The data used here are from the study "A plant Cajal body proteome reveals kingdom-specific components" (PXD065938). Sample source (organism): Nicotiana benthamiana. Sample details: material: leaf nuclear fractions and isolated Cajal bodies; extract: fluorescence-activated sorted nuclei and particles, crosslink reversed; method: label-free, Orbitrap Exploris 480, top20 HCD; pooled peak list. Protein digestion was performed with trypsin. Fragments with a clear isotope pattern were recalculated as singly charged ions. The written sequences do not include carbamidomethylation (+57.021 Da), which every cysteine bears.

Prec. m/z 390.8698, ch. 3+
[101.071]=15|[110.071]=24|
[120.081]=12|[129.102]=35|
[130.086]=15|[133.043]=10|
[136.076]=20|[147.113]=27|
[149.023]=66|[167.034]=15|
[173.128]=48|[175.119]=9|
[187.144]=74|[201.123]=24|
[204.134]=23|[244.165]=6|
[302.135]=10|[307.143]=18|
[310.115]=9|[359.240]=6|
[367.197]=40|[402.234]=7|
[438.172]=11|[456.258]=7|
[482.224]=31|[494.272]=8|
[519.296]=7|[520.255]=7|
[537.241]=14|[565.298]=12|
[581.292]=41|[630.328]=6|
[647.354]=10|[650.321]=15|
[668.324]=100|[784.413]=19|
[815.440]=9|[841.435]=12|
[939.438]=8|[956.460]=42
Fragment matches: [(101.071, "imm Q"), (110.071, "imm H"), (129.102, "y1-H2O"), (130.086, "y1-NH3"), (133.043, "imm C(cam)"), (147.113, "y1"), (187.144, "a2"), (307.143, "y2"), (310.115, "int DGH"), (438.172, "int DGHQ"), (519.296, "y4"), (630.328, "y5-NH3"), (647.354, "y5"), (784.413, "y6"), (841.435, "y7"), (939.438, "y8-NH3"), (956.460, "y8")]
Proposed sequence: TIDGHQVLCK
Confidence: very high, 99%
Modified residues: only the fixed ones
Elemental formula: C49H83N15O16S
Calculated monoisotopic mass: 1169.5863 Da
Explained intensity: 39%
Bond coverage: 7 of 9
Order not shown by the fragments: T1-I2, V7-L8